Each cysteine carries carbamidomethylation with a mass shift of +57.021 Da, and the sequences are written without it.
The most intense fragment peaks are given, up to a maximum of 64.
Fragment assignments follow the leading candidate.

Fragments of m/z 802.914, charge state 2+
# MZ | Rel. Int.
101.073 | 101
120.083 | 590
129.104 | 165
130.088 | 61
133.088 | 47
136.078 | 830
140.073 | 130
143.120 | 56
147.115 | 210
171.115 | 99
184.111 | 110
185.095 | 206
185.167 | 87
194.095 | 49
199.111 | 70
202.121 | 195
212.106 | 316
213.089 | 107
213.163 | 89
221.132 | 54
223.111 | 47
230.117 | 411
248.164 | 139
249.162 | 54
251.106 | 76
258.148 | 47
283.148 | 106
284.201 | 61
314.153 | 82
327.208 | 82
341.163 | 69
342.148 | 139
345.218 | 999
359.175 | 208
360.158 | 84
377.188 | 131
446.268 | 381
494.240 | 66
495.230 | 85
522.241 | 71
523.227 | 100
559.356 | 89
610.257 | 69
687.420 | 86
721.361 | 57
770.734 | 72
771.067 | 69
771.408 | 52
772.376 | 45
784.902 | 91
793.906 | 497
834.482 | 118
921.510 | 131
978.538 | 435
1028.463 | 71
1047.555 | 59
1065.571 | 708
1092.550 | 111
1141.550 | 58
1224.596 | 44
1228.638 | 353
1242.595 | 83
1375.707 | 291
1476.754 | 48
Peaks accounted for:
y(3) 345.218
Imm-Y 136.078
y(10) 1065.571
Imm-F 120.083
p-H2O^2+ 793.906
y(9) 978.538
b(2) 230.117
y(4) 446.268
y(11) 1228.638
b(2)-H2O 212.106
y(12) 1375.707
y(1) 147.115
b(3)-H2O 359.175
a(2) 202.121
y(1)-H2O 129.104
y(2) 248.164
b(3) 377.188
y(8) 921.510
y(7) 834.482
b(2)-NH3 213.089
a(1) 101.073
b(4)-NH3 523.227
int(TP-CO) 171.115
y(5) 559.356
b(3)-NH3 360.158
b(11)-H2O 1242.595
y(3)-H2O 327.208
int(YS) 251.106
b(9)-H2O 1028.463
b(4)-H2O 522.241
int(TP) 199.111
b(5)-NH3 610.257
y(1)-NH3 130.088
y(10)-H2O 1047.555
b(10)-H2O 1141.550
y(13) 1476.754
int(YS-CO) 223.111
Shortlist:
1. QTFYSGSFQLTPTK - very strong
Mods: none
Calculated mass: 1603.7882 Da
Backbone bonds with an ion: 12 of 13
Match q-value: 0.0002
Stretches of unproven order: F8-Q9

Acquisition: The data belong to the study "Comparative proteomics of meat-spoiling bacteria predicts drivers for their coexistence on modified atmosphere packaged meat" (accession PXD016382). Experimental condition: material: bacterial cells; medium: meat simulation medium; time: exponential growth phase. For digestion, trypsin was used. MS instrument: Q Exactive HF-X | fragmentation: HCD.